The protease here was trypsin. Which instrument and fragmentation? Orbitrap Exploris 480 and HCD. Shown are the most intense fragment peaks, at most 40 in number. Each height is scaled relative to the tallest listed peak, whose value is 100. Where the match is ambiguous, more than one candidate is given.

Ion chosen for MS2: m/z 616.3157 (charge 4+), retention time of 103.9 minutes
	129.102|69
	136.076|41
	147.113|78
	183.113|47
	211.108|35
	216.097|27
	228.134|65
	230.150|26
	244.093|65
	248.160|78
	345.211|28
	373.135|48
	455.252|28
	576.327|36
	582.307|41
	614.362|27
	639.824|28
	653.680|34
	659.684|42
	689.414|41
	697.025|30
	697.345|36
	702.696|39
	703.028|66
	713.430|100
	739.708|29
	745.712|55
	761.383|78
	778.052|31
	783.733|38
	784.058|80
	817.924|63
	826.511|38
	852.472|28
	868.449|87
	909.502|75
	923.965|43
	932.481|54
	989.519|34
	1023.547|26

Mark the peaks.
868.449 (y15++), 147.113 (y1), 761.383 (y13++), 248.160 (y2), 129.102 (y1-H2O), 703.028 (y18+++ iso1), 244.093 (internal NE), 228.134 (b2), 817.924 (y14++), 745.712 (y19+++), 932.481 (y16++), 373.135 (internal NEE), 923.965 (y16-NH3++), 659.684 (y17+++), 582.307 (y10++), 702.696 (y18+++), 783.733 (y20+++), 211.108 (b2-NH3), 639.824 (y11++), 216.097 (internal NE-CO), 230.150 (y2-H2O)

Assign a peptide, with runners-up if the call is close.
LNEELQTLKDDMARVTEEVTK, high, 99%

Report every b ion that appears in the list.
b2.

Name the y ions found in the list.
y1, y2, y10, y11, y13, y14, y15, y16, y17, y18, y19 and y20.

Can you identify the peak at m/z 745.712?
m/z 745.712 is labelled y19+++, which refers to the last 19 residues (EELQTLKDDMARVTEEVTK), charge 3+.

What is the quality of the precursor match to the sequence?
The theoretical value, m/z 616.3165, yields a relative error of -1.3 ppm.